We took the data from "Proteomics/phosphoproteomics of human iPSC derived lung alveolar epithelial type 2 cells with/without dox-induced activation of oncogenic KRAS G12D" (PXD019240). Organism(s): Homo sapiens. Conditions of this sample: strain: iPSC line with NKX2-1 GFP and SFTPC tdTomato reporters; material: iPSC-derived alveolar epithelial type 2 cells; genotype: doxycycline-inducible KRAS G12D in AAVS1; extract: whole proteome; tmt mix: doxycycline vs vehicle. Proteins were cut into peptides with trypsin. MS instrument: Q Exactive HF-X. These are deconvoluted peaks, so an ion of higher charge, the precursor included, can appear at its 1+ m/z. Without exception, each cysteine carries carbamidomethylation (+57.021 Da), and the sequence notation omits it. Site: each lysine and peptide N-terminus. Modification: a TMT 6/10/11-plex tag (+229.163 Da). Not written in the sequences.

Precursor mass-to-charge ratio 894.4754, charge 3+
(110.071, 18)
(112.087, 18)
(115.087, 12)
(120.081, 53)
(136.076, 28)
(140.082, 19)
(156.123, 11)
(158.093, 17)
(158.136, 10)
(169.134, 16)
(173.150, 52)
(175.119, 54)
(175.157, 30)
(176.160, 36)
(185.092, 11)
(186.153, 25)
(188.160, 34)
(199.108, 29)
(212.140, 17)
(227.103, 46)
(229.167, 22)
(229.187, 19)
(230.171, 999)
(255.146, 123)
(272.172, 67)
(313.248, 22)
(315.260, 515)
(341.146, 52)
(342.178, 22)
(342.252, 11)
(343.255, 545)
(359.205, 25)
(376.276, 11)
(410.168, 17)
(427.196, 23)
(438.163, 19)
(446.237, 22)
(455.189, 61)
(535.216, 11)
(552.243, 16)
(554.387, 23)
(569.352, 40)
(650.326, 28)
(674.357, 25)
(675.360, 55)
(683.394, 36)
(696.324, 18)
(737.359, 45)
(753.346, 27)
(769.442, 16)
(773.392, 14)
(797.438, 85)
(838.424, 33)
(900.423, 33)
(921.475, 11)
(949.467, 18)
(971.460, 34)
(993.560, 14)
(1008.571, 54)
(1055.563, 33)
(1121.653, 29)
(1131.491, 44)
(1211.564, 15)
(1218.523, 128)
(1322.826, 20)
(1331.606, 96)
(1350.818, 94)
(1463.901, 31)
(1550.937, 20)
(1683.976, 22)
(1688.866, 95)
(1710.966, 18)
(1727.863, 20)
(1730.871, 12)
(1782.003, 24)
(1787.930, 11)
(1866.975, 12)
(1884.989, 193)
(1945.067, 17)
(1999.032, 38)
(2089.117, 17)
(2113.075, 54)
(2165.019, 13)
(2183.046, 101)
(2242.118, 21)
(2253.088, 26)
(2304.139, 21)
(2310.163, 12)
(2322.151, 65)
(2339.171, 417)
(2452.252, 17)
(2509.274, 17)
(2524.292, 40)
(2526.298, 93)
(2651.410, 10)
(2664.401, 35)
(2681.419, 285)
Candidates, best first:
* IPENNPVKLSCAYSGFSSPR | confident
Formula: C113[13C]8H191N29[15N]2O35S
Intensity explained: 80%
Bonds covered: 19 of 19
Protein: Junctional adhesion molecule A (F11R, Q9Y624)
Protein's organism: Homo sapiens
Measured neutral mass: 2680.404 Da
Ion assignments:
mz,ion
112.09,imm(R-NH3)
120.08,imm(F)
136.08,imm(Y)
158.09,y1-NH3
175.12,y1
185.09,SP internal
199.11,PE-CO internal
227.10,PE internal
230.17,intact tag
255.15,y2-NH3
272.17,y2
315.26,a1
341.15,PEN internal
342.18,y3-NH3
343.26,b1
359.21,y3
446.24,y4
455.19,PENN internal
552.24,PENNP internal
554.39,PVK internal
569.35,b3
650.33,y6
683.39,b4
737.36,y7
769.44,a5
797.44,b5
900.42,y8
971.46,y9
993.56,b7
1131.49,y10
1218.52,y11
1322.83,a8
1331.61,y12
1350.82,b8
1463.90,b9
1550.94,b10
1688.87,y13
1710.97,b11
1782.00,b12
1787.93,y14
1866.98,y15-H2O
1884.99,y15
1945.07,b13
1999.03,y16
2089.12,b15
2113.08,y17
2242.12,y18
2322.15,y19-NH3
2339.17,y19
2681.42,precursor